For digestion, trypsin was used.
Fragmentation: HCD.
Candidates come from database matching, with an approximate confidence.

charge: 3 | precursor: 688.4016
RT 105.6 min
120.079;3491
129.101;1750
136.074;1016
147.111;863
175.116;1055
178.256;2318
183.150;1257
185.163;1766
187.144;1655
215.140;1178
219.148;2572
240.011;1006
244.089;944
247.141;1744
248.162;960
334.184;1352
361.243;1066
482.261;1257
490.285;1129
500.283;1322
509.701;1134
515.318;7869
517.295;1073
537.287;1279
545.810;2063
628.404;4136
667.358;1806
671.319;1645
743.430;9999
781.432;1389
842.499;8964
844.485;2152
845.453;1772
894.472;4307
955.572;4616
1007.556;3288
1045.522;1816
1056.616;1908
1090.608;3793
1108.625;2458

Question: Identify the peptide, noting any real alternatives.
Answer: {"VFSPHVLNLTLVDLPGITK": "confident, 99%"}

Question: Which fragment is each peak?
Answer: y1 = 147.111, y2 = 248.162, y3 = 361.243, y5 = 515.318, y6 = 628.404, y7 = 743.430, y8 = 842.499, y9 = 955.572, y10 = 1056.616, b2 = 247.141, b6 = 667.358, b6(2+) = 334.184, b8 = 894.472, b9 = 1007.556, b10 = 1108.625, y1-18 = 129.101, b10-18 = 1090.608, b10-18(2+) = 545.810, a2 = 219.148, internal LT-28 = 187.144, internal LT = 215.140, imm F = 120.079

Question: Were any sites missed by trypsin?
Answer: Zero.

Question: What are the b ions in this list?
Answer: b2, b6, b8, b9 and b10.

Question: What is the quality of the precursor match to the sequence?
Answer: Compared with the calculated m/z (688.4015), the error amounts to +0.1 ppm.

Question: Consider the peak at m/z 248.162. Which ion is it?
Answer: Identity of m/z 248.162: y2 - the last 2 residues (TK), charge 1+.